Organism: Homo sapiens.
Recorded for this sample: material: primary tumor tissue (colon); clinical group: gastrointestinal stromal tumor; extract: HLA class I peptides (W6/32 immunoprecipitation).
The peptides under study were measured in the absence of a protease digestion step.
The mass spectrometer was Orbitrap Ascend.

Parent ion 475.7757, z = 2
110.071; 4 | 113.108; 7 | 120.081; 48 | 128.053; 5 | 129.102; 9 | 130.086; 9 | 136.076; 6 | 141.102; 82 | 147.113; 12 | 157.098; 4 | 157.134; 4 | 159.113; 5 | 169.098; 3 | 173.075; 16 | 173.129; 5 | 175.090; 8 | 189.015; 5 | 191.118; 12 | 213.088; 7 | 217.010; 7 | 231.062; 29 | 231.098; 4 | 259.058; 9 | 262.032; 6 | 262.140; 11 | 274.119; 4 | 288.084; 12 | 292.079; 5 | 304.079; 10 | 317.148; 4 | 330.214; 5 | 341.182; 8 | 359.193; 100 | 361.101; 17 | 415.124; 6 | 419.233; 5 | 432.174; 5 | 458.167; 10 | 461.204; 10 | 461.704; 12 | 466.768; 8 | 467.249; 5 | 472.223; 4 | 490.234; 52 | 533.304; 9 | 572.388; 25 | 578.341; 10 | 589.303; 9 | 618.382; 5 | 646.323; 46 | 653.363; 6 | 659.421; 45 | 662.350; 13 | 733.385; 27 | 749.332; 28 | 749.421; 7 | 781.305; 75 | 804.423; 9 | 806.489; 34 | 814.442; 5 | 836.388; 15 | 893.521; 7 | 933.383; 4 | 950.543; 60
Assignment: GSFSGVRKL
Certainty: 0.99
Molecular formula: C42H71N13O12
Calculated monoisotopic mass: 949.5345 Da
Mass error: +2.5 ppm
Intensity explained: 23%
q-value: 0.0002
From protein: Tubulin-specific chaperone cofactor E-like protein (TBCEL, Q5QJ74)
Taxon: Homo sapiens
Precursor neutral mass: 949.537 Da
Order not shown by the fragments: G5-L9
Peak assignments:
110.071; 4 n/a | 113.108; 7 n/a | 120.081; 48 imm F | 128.053; 5 n/a | 129.102; 9 n/a | 130.086; 9 n/a | 136.076; 6 n/a | 141.102; 82 n/a | 147.113; 12 n/a | 157.098; 4 n/a | 157.134; 4 n/a | 159.113; 5 n/a | 169.098; 3 n/a | 173.075; 16 n/a | 173.129; 5 n/a | 175.090; 8 n/a | 189.015; 5 n/a | 191.118; 12 n/a | 213.088; 7 n/a | 217.010; 7 n/a | 231.062; 29 n/a | 231.098; 4 n/a | 259.058; 9 n/a | 262.032; 6 n/a | 262.140; 11 n/a | 274.119; 4 b_3-H2O | 288.084; 12 n/a | 292.079; 5 n/a | 304.079; 10 n/a | 317.148; 4 n/a | 330.214; 5 y_6(2+) | 341.182; 8 n/a | 359.193; 100 n/a | 361.101; 17 n/a | 415.124; 6 n/a | 419.233; 5 n/a | 432.174; 5 n/a | 458.167; 10 n/a | 461.204; 10 n/a | 461.704; 12 n/a | 466.768; 8 precursor-H2O(2+) | 467.249; 5 n/a | 472.223; 4 n/a | 490.234; 52 n/a | 533.304; 9 n/a | 572.388; 25 y_5 | 578.341; 10 n/a | 589.303; 9 n/a | 618.382; 5 n/a | 646.323; 46 n/a | 653.363; 6 n/a | 659.421; 45 y_6 | 662.350; 13 n/a | 733.385; 27 n/a | 749.332; 28 n/a | 749.421; 7 n/a | 781.305; 75 n/a | 804.423; 9 n/a | 806.489; 34 y_7 | 814.442; 5 n/a | 836.388; 15 n/a | 893.521; 7 y_8 | 933.383; 4 n/a | 950.543; 60 precursor